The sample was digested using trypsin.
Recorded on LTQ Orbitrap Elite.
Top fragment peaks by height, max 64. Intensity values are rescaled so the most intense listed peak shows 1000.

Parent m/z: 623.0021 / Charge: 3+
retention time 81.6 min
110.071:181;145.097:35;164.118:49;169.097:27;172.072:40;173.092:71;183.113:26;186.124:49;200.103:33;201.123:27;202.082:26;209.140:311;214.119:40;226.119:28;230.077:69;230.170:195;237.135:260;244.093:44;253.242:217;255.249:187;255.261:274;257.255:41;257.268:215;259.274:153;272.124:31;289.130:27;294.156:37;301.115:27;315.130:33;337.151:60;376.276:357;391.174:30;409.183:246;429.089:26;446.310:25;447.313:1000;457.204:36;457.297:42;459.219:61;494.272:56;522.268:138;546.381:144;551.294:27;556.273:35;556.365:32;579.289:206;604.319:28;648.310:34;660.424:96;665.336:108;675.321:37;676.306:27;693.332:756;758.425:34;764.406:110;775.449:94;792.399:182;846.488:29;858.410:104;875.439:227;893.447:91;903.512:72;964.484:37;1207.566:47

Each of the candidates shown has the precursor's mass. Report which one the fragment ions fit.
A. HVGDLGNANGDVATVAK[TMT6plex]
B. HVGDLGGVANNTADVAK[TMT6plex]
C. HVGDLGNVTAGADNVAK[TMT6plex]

Pick C, HVGDLGNVTAGADNVAK[TMT6plex].

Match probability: 99%
Peak annotations:
Imm-H	110.071
int(TA-CO)	145.097
int(GN)	172.072
int(TA)	173.092
int(VT-H2O)	183.113
int(NV-CO)	186.124
int(AGA)	200.103
int(VT)	201.123
int(DN-CO)	202.082
a2	209.140
int(NV)	214.119
int(DN)	230.077
intact tag	230.170
b2	237.135
int(GAD)	244.093
int(VGD)	272.124
b3	294.156
int(ADN)	301.115
int(AGAD)	315.130
y1	376.276
b4-H2O	391.174
b4	409.183
y2	447.313
a5	494.272
b5	522.268
y3	546.381
a6	551.294
b6	579.289
y4	660.424
a7	665.336
b7-H2O	675.321
b7-NH3	676.306
b7	693.332
y5-NH3	758.425
a8	764.406
y5	775.449
b8	792.399
y6	846.488
b9-H2O	875.439
b9	893.447
y7	903.512
b10	964.484
b13	1207.566